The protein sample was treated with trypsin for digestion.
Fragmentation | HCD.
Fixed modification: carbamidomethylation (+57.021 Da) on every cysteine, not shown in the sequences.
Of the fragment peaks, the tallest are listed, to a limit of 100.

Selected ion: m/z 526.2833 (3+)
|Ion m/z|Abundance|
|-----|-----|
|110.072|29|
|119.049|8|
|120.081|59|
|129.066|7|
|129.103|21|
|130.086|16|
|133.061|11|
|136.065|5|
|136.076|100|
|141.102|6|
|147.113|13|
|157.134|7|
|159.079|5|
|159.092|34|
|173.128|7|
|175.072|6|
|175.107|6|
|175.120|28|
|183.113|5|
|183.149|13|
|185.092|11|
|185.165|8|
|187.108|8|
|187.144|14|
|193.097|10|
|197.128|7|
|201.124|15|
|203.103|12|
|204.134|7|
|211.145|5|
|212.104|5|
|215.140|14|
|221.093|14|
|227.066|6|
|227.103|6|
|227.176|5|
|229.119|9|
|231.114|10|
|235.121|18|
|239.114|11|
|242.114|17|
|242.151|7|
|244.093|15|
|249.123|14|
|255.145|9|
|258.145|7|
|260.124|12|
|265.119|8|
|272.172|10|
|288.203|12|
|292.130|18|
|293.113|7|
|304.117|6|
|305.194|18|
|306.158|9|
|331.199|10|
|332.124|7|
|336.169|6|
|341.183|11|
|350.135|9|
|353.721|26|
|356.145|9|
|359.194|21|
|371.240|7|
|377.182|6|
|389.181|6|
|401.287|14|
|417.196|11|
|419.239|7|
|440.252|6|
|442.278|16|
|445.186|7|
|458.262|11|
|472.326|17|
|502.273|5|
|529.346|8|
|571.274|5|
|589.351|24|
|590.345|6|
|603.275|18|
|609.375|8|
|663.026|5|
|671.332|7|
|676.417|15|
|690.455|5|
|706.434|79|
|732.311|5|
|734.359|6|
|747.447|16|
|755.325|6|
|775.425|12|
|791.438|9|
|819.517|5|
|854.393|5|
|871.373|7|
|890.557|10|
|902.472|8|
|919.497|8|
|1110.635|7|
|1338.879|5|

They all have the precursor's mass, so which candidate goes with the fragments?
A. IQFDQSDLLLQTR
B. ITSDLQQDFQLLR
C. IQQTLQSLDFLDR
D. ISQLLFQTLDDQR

(B)
Compare the matched b and y ions: 2 for A, 9 for B, 2 for C and 2 for D.

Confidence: firm, 99%
Assigned peaks: 175.120 y1 +R; 288.203 y2 +L; 401.287 y3 +L; 529.346 y4 +Q; 676.417 y5 +F; 791.438 y6 +D; 919.497 y7 +Q; 215.140 b2 +IT; 417.196 b4 +SD; 902.472 y7-NH3; 197.128 b2-H2O; 187.144 a2; 120.081 immonium F